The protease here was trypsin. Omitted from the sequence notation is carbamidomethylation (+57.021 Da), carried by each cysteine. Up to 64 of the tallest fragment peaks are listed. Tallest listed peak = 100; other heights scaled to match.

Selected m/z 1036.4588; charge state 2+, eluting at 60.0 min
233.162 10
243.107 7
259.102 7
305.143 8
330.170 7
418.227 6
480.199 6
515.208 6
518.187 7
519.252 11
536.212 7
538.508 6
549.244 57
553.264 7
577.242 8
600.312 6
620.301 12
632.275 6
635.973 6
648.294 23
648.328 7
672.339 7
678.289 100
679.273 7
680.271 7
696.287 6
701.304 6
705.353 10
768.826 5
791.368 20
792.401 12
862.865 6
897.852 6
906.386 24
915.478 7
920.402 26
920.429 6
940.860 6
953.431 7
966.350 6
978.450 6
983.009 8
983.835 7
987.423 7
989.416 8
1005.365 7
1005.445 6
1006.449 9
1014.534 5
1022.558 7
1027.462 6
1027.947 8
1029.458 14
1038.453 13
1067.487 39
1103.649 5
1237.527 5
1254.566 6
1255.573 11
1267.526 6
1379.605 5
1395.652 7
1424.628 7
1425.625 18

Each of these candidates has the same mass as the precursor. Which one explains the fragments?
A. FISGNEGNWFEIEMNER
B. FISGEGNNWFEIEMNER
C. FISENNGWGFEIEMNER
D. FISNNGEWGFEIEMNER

The answer is FISGNEGNWFEIEMNER, option A.

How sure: very strong, 99%
Identified fragments:
m/z 549.244: y(4)+
m/z 678.289: y(5)+
m/z 791.368: y(6)+
m/z 920.402: y(7)+
m/z 1067.487: y(8)+
m/z 1424.628: y(11)+
m/z 862.865: y(14)++
m/z 906.386: y(15)++
m/z 519.252: b(5)+
m/z 648.294: b(6)+
m/z 1005.445: b(9)+
m/z 768.826: y(12)-NH3++
m/z 987.423: b(9)-H2O+
m/z 233.162: a(2)+
m/z 620.301: a(6)+
m/z 1027.462: parent-H2O++
m/z 1027.947: parent-NH3++
m/z 259.102: internal SGN
m/z 577.242: internal NWFE